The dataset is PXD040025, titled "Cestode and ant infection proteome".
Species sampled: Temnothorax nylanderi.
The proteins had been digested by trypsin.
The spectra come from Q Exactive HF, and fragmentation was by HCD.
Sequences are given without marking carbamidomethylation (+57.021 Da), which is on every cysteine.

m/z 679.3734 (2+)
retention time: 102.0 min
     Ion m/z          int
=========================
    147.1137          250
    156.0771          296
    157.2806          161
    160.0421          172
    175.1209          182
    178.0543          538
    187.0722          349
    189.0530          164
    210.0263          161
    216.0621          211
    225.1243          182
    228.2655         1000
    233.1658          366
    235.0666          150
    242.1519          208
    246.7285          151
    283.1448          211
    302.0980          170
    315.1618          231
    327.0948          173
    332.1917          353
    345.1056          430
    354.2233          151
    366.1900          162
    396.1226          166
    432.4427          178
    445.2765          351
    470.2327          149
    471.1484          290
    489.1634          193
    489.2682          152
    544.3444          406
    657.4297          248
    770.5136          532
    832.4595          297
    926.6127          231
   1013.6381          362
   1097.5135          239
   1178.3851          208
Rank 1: [Carbamyl]-DGESGVLIVLNAK
Posterior probability: 85%
Mods: carbamylation on the N-terminus
Elemental formula: C58H100N16O21
Calculated mass: 1356.7249 Da
Mass error: +5.4 ppm
Bond coverage: 10 of 12
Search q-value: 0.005
Measured neutral mass: 1356.732 Da
Annotation: 147.11 (y1); 187.07 (int GE); 216.06 (b2); 315.16 (y3-NH3); 327.09 (b3-H2O); 332.19 (y3); 345.11 (b3); 445.28 (y4); 471.15 (b5-H2O); 489.16 (b5); 544.34 (y5); 657.43 (y6); 770.51 (y7); 926.61 (y9); 1013.64 (y10)